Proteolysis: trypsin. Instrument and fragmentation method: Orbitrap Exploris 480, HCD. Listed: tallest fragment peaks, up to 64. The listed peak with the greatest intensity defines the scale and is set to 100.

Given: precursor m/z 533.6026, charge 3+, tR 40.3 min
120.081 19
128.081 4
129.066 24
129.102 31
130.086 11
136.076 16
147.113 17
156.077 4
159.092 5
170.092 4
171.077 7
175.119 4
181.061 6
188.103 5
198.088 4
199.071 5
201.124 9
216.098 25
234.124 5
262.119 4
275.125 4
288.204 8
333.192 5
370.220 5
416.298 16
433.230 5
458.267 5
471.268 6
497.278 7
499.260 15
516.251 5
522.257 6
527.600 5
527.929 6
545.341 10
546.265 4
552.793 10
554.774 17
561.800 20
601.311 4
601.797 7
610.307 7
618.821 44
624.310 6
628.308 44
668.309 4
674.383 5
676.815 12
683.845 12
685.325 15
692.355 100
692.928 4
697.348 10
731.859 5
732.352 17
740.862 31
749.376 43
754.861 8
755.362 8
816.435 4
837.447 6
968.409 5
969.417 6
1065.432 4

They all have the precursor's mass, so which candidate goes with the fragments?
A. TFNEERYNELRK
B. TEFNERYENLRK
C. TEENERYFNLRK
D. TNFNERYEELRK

D
How many b and y ions does each candidate match? 5 for A, 3 for B, 3 for C and 11 for D.

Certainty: 0.99
Fragment matches: y10 2+ at 692.355 | y9 2+ at 618.821 | y11 2+ at 749.376 | y11-NH3 2+ at 740.862 | y1-H2O at 129.102 | b2 at 216.098 | y8 2+ at 561.800 | imm F at 120.081 | y1 at 147.113 | y3 at 416.298 | imm Y at 136.076 | y10-NH3 2+ at 683.845 | y1-NH3 at 130.086 | y4 at 545.341 | y8-H2O 2+ at 552.793 | y7 2+ at 497.278 | y9-NH3 2+ at 610.307 | y6 at 837.447 | parent-NH3 3+ at 527.929 | y5 at 674.383 | int. NF-CO at 234.124 | b2-NH3 at 199.071 | parent-H2O 3+ at 527.600 | a2 at 188.103 | b2-H2O at 198.088 | int. NF at 262.119